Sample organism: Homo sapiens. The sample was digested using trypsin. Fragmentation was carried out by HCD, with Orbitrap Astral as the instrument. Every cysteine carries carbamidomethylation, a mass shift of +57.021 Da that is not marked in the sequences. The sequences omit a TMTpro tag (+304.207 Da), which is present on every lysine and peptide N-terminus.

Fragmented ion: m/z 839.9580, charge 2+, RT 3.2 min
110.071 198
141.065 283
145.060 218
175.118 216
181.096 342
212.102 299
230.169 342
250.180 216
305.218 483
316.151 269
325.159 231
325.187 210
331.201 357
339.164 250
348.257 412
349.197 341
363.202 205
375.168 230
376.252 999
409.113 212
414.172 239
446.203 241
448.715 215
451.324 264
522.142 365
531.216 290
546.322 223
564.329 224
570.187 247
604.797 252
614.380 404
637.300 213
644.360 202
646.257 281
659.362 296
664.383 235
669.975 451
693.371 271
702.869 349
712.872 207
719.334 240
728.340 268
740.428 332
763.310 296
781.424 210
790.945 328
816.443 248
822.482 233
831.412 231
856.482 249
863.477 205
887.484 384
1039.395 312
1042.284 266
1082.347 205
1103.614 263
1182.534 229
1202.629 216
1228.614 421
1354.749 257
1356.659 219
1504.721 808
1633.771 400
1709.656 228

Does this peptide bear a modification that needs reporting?
No, nothing to report.

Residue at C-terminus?
That is lysine (K).

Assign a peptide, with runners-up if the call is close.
{"ATSEVASDYK": "99%"}

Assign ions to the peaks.
m/z 451.324: y1 +K
m/z 614.380: y2 +Y
m/z 816.443: y4 +SD
m/z 887.484: y5 +A
m/z 1202.629: y8 +SEV
m/z 376.252: b1 +A
m/z 564.329: b3 +TS
m/z 693.371: b4 +E
m/z 863.477: b6 +VA
m/z 1228.614: b9 +SDY
m/z 546.322: b3-18
m/z 348.257: a1
m/z 316.151: internal-SEV

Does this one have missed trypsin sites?
None.

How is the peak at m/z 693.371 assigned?
That's b4 at m/z 693.371, in other words the first 4 residues (ATSE), charge 1+.

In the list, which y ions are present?
y1, y2, y4, y5 and y8.

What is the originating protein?
Spectrin beta chain, non-erythrocytic 4 (SPTBN4, Q9H254), residues 2480 to 2489.